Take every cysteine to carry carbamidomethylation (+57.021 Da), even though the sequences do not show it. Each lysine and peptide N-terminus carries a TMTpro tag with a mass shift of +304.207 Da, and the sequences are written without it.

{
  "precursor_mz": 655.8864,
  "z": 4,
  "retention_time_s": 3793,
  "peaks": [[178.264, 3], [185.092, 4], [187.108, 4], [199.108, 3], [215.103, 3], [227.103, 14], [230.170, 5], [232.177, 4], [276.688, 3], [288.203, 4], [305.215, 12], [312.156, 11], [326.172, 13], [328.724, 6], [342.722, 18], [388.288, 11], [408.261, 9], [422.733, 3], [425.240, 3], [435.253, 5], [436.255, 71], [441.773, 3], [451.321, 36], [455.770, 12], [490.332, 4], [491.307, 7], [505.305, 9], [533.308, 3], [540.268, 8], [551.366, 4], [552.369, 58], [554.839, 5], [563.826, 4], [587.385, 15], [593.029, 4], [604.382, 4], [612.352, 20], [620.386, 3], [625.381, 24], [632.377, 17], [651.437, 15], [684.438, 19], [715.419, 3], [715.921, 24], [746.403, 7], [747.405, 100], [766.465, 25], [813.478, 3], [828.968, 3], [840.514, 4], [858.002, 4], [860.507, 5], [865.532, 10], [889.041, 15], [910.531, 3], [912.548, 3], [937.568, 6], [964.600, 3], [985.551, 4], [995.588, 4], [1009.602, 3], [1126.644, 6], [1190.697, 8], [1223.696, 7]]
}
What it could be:
1. MPVDPPGKPEVVDVTK [firm]
Formula: C100[13C]21H201N21[15N]6O33S | Error: +1.4 ppm | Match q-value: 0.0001 | Taxon: Mus musculus | Precursor neutral mass: 2619.516 Da | Order not fixed by the main ion series: G7-K8, P9-E10
Marked peaks:
187.108: internal VD-CO
199.108: internal PE-CO
215.103: internal VD
227.103: internal PE
276.688: y2 2+
305.215: intact tag
312.156: internal PVD
326.172: internal PEV
408.261: a1
425.240: internal PEVV
436.255: b1
451.321: y1
490.332: internal GK
533.308: b2
540.268: internal PEVVD
552.369: y2
587.385: internal PGK
593.029: y11 3+
604.382: a3
625.381: y12 3+
632.377: b3
651.437: y3
684.438: internal PPGK
715.921: b8 2+
747.405: b4
766.465: y4
813.478: internal PGKPE
828.968: b10 2+
840.514: y10 2+
865.532: y5
889.041: y11 2+
910.531: internal PPGKPE
912.548: internal PGKPEV
937.568: y12 2+
964.600: y6
985.551: b13 2+
1190.697: y8

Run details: Species sampled: Mus musculus. Sample conditions: material: heart. The protein sample was treated with trypsin for digestion. How were the spectra acquired? On Orbitrap Fusion Lumos, using HCD.